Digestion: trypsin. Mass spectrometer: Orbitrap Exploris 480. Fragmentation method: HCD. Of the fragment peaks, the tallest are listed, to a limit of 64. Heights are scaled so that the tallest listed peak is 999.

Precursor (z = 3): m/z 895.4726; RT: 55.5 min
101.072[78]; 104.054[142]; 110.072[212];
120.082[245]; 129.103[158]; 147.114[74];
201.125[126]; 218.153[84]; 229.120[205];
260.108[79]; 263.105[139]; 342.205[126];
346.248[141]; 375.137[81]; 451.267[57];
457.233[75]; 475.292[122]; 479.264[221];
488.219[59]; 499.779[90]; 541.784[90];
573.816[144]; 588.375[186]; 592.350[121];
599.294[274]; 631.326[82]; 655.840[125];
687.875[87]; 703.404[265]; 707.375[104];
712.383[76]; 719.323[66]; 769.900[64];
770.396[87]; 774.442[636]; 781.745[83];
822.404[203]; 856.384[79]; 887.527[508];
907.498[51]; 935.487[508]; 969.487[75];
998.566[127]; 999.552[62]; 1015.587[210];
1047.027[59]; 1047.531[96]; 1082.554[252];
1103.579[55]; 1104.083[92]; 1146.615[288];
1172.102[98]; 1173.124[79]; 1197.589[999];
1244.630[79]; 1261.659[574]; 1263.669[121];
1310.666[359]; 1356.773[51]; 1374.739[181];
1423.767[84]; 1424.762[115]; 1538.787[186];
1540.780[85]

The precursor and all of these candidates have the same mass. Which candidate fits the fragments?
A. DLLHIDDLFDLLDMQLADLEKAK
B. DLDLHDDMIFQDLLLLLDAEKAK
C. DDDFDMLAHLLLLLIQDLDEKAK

A = DLLHIDDLFDLLDMQLADLEKAK.

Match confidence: 99%
Explained peaks:
y1 147.114
y2 218.153
y3 346.248
y4 475.292
y5 588.375
y6 703.404
y7 774.442
y8 887.527
y9 1015.587
y10²⁺ 573.816
y11 1261.659
y11²⁺ 631.326
y12 1374.739
y12²⁺ 687.875
y18²⁺ 1047.027
y19²⁺ 1103.579
y20²⁺ 1172.102
y20³⁺ 781.745
b2 229.120
b3 342.205
b4 479.264
b5 592.350
b6 707.375
b7 822.404
b8 935.487
b9 1082.554
b9²⁺ 541.784
b10 1197.589
b10²⁺ 599.294
b11 1310.666
b11²⁺ 655.840
b12 1423.767
b12²⁺ 712.383
b13 1538.787
b13²⁺ 769.900
y1-H2O 129.103
y9-NH3 998.566
y9-NH3²⁺ 499.779
y11-NH3 1244.630
a2 201.125
a4 451.267
a8 907.498
internal MQ 260.108
internal FD 263.105
internal DMQ 375.137
internal IDDL 457.233
internal LDMQ 488.219
immonium Q 101.072
immonium M 104.054
immonium H 110.072
immonium F 120.082
b13²⁺ isotope 770.396
y18²⁺ isotope 1047.531
y19²⁺ isotope 1104.083
b12 isotope 1424.762